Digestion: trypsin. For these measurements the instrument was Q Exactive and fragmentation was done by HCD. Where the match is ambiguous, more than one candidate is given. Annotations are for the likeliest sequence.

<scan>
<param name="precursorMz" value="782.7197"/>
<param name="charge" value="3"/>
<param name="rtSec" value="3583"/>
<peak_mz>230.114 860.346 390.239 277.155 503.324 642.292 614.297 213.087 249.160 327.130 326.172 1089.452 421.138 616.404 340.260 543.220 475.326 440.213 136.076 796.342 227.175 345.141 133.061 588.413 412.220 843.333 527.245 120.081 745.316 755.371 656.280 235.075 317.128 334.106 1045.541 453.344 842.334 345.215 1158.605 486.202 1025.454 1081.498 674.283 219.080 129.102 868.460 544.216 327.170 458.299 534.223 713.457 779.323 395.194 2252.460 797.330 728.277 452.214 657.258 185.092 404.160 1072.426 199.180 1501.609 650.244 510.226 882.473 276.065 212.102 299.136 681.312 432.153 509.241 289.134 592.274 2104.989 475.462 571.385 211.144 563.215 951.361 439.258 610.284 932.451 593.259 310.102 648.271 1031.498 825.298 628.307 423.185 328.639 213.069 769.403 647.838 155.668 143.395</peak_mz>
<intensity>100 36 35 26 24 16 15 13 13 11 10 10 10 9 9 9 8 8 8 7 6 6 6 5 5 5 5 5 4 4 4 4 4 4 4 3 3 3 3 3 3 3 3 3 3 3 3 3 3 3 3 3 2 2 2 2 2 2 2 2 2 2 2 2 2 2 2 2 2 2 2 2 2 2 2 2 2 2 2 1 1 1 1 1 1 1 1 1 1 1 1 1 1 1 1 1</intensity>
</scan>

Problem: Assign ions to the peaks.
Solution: [(133.06, "y1 +N"), (230.11, "y2 +P"), (345.14, "y3 +D"), (563.22, "y5 +M(ox)A"), (650.24, "y6 +S"), (1089.45, "y10"), (277.16, "b2 +LY"), (390.24, "b3 +I"), (503.32, "b4 +L"), (616.40, "b5 +L"), (713.46, "b6 +P"), (212.10, "y2-18"), (213.09, "y2-17"), (327.13, "y3-18"), (745.32, "y7-18"), (860.35, "y8-17"), (1025.45, "y10-64"), (1072.43, "y10-17"), (249.16, "a2"), (475.33, "a4"), (588.41, "a5"), (199.18, "internal IL-28"), (211.14, "internal LP"), (219.08, "internal M(ox)A"), (227.18, "internal IL"), (235.08, "internal SM(ox)"), (276.07, "internal DC(cam)"), (317.13, "internal C(cam)GV"), (326.17, "internal PLD"), (334.11, "internal M(ox)AD"), (340.26, "internal ILL"), (421.14, "internal SM(ox)AD"), (432.15, "internal DC(cam)GV"), (439.26, "internal LPLD"), (440.21, "internal PDNL"), (486.20, "internal PLDC(cam)"), (527.25, "internal PDNLS"), (543.22, "internal PLDC(cam)G"), (642.29, "internal PLDC(cam)GV"), (674.28, "internal PDNLSM(ox)"), (136.08, "Imm-Y")]

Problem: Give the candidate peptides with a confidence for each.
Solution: LYILLPLDC(cam)GVPDNLSM(ox)ADPN (99%)